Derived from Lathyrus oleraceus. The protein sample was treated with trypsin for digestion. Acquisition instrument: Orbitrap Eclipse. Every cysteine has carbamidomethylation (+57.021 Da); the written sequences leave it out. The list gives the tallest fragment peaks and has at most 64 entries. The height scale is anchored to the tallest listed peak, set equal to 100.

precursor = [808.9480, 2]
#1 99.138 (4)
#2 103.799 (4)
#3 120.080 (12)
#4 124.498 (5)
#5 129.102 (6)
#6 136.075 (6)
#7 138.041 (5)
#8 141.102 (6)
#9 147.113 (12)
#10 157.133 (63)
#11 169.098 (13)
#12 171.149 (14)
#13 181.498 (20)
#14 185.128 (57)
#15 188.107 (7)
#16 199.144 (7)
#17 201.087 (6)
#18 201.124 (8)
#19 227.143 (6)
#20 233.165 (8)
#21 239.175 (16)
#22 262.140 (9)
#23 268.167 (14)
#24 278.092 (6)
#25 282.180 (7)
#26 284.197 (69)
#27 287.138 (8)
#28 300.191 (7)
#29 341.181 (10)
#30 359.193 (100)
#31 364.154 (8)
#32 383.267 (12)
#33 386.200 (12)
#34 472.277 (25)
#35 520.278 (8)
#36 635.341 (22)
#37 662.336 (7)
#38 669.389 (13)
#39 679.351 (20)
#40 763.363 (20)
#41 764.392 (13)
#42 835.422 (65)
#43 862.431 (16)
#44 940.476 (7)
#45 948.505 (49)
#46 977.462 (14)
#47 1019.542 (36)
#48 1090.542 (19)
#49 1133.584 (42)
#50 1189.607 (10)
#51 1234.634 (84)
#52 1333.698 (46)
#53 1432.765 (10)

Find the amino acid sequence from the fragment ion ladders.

Precursor neutral mass is 1615.881 Da (m/z 808.9480, charge state 2+).

y series, read from the C-terminus, starting from water plus a proton (19.018):
y1 147.113: +128.095 = K
y2 262.140: +115.027 = D
y3 359.193: +97.053 = P
y4 472.277: +113.084 = L/I
y5 635.341: +163.064 = Y
y7 835.422: +200.081 = a gap that could be A + E
y8 948.505: +113.083 = L/I
y9 1019.542: +71.037 = A
y10 1133.584: +114.042 = N
y11 1234.634: +101.050 = T
y12 1333.698: +99.064 = V
y13 1432.765: +99.067 = V
MH+ minus the last y ion: 184.12 = a gap that could be A + L/I

Series: b; read from: N-terminus; start: a proton (1.007):
b2 185.128: +184.121 = a gap that could be A + L/I
b3 284.197: +99.069 = V
b4 383.267: +99.070 = V
b ion 669.389: +286.122 = a gap of unknown composition

These steps get as far as {184.121}VVTNAL{200.081}YLPDK, leaving the gaps open. Mass does not tell L from I, so L stands for either.

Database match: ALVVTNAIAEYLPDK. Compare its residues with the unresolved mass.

AL accounts for the 184.121 gap (calc. 184.121).
AE accounts for the 200.081 gap (calc. 200.080).
Total: 1615.882 Da calculated, 1615.881 Da from the precursor.

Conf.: high, 99%
Peak annotations:
* 129.102 = y1-H2O
* 136.075 = imm(Y)
* 147.113 = y1
* 157.133 = a2
* 171.149 = int(VV-CO)
* 185.128 = b2
* 199.144 = int(VV)
* 201.087 = int(AE)
* 201.124 = int(VT)
* 262.140 = y2
* 282.180 = int(VVT-H2O)
* 284.197 = b3
* 287.138 = int(TNA)
* 300.191 = int(VVT)
* 341.181 = y3-H2O
* 359.193 = y3
* 383.267 = b4
* 472.277 = y4
* 635.341 = y5
* 669.389 = b7
* 835.422 = y7
* 948.505 = y8
* 1019.542 = y9
* 1133.584 = y10
* 1234.634 = y11
* 1333.698 = y12
* 1432.765 = y13
Probably mixed in: IFPAVLDVENPEFK (2+, m/z 809.43): y4 520.278, y6 763.363, y7 862.431, y8 977.462, y9 1090.542, y10 1189.607